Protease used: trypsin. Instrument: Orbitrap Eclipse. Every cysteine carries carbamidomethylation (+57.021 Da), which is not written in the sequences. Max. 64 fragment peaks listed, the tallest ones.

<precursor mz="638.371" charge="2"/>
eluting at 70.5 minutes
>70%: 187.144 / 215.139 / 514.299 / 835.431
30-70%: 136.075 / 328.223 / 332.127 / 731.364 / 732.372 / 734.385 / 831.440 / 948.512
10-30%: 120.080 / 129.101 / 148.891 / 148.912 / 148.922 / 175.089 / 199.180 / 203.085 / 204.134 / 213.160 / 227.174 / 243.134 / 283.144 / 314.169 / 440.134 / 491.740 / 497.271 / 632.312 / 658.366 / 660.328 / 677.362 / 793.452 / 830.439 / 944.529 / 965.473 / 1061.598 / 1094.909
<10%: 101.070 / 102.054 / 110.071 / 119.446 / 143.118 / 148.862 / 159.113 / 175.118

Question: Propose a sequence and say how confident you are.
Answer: TLLLTGYPNVGK
P(correct): 99%
Other contenders: -

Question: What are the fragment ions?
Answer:
y_2	204.134
y_5	514.299
y_6	677.362
y_7	734.385
y_8	835.431
y_9	948.512
y_10	1061.598
b_2	215.139
b_3	328.223
y_1-H2O	129.101
y_5-NH3	497.271
a_2	187.144
internal LL-CO	199.180
internal LL	227.174
immonium Y	136.075
Probable co-eluting peptide: MAELVAELENR/2 at m/z 637.82, with y_1 175.118, b_2 203.085, b_3 332.127, y_5 660.328, y_6 731.364, y_7 830.439